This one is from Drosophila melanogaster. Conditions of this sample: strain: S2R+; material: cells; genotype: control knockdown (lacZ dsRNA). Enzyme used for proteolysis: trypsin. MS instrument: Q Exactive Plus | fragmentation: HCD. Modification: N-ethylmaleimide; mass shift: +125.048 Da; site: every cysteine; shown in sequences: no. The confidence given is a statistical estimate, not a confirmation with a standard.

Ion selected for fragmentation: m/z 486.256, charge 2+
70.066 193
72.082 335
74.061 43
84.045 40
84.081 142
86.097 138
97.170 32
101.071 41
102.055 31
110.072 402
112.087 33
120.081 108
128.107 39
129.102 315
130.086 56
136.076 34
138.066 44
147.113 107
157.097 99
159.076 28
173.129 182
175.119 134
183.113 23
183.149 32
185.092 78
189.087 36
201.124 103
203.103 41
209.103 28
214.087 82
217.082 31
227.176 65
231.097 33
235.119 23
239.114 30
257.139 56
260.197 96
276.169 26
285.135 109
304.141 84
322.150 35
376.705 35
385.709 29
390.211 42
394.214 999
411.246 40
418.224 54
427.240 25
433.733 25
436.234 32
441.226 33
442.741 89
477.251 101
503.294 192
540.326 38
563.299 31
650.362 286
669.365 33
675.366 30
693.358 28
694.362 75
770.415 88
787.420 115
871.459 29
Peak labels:
Imm-P 70.066
Imm-T 74.061
Imm-L/I 86.097
Imm-H 110.072
Imm-R-17 112.087
Imm-F 120.081
a2 157.097
y1 175.119
b2 185.092
int(PH) 235.119
int(HF-28) 257.139
y2 276.169
int(HF) 285.135
b3-18 304.141
b3 322.150
y3 390.211
y6^2 394.214
y7-18^2 433.733
y7^2 442.741
precursor-18^2 477.251
y4 503.294
y5 650.362
y6 787.420
Shortlist:
  SPHFINTR	99%
Modifications: none; Chemical formula: C43H66N14O12; Intensity explained: 56%; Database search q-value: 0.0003; Neutral mass: 970.497 Da